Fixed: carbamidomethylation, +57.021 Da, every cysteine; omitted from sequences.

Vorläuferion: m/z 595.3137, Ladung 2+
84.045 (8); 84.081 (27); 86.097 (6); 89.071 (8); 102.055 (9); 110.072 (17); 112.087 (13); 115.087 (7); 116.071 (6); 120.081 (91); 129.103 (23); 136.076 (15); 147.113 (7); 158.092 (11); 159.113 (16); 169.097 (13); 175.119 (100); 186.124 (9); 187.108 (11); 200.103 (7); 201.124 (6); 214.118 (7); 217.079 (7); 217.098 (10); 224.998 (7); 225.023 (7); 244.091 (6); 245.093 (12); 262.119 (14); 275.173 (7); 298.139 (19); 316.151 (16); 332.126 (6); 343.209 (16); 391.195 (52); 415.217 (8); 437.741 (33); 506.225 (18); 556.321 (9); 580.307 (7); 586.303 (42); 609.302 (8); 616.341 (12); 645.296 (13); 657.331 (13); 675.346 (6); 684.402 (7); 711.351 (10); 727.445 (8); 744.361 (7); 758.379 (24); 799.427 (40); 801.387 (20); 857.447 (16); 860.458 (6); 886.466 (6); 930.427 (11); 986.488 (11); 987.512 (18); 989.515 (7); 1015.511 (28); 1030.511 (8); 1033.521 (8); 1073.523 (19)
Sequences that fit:
1) VSEVLRDSER, 99%
Mods: none; Theoretical neutral mass: 1188.6099 Da; Matched intensity: 55%; Cleavages seen: 7 of 9; Precursor neutral mass: 1188.613 Da
Interpreted peaks: 84.045 -> immonium E-H2O | 86.097 -> immonium L/I | 102.055 -> immonium E | 112.087 -> immonium R-NH3 | 158.092 -> y1-NH3 | 159.113 -> a2 | 169.097 -> b2-H2O | 175.119 -> y1 | 187.108 -> b2 | 298.139 -> b3-H2O | 316.151 -> b3 | 391.195 -> y3 | 415.217 -> b4 | 437.741 -> y7 2+ | 506.225 -> y4 | 586.303 -> parent-H2O 2+ | 645.296 -> y5-NH3 | 684.402 -> b6 | 758.379 -> y6-NH3 | 799.427 -> b7 | 857.447 -> y7-NH3 | 886.466 -> b8 | 986.488 -> y8-NH3 | 987.512 -> a9 | 1015.511 -> b9 | 1073.523 -> y9-NH3
Likely also present: FNEGSAGADAPR, charge 2, m/z 596.28; its peaks: 262.119 -> b2 | 343.209 -> y3 | 657.331 -> y7 | 744.361 -> y8 | 801.387 -> y9 | 930.427 -> y10

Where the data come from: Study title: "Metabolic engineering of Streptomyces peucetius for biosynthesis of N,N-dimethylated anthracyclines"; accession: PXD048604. Sample from Streptomyces peucetius subsp. caesius. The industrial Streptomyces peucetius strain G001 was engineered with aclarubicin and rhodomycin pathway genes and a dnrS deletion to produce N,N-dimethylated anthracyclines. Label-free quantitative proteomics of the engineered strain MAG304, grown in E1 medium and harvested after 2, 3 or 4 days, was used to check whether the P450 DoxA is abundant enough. For digestion, trypsin was used. Run on Q Exactive HF, fragmented with HCD.